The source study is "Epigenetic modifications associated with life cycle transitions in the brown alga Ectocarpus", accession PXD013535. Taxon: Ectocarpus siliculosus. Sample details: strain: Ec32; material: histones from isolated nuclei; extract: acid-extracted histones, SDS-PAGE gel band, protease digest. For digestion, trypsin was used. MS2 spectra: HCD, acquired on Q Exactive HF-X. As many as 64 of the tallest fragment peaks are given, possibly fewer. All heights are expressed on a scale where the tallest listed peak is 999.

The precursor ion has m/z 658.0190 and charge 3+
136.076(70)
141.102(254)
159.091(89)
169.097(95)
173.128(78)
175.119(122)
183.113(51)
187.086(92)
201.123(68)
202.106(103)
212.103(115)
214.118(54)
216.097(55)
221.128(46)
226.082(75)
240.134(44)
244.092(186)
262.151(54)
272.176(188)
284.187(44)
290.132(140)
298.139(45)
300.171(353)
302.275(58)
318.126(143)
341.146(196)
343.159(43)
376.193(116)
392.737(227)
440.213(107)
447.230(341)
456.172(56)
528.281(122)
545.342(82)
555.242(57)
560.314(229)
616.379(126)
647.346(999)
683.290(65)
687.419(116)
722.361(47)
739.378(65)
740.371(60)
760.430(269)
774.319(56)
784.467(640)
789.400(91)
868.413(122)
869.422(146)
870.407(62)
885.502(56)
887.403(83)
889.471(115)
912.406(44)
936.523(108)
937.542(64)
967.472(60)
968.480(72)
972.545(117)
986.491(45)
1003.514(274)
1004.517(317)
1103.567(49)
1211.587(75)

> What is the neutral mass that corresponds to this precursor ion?
1971.035 Da, which is the difference m/z − 1.00728 multiplied by 3.

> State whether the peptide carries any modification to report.
None.

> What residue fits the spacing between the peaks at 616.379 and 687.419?
The observed gap, 71.040, agrees with the residue mass of alanine (A), 71.037.

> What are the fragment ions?
784.467 (y8); 392.737 (y8 2+); 318.126 (b2); 290.132 (a2); 616.379 (y6); 175.119 (y1); 972.545 (y10); 687.419 (y7); 159.091 (immonium W); 887.403 (b8); 545.342 (y5); 885.502 (y9); 774.319 (b7); 240.134 (int. PAA)

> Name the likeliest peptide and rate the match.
{"MWVGQDGLLSTPAASAVIR": "99%"}
Likely also present: IWLDPNEVNEISLANSR (3+), giving 262.151 (y2); 300.171 (b2); 376.193 (y3); 447.230 (y4); 528.281 (b4); 560.314 (y5); 647.346 (y6); 739.378 (b6); 760.430 (y7); 868.413 (b7); 889.471 (y8); 1003.514 (y9)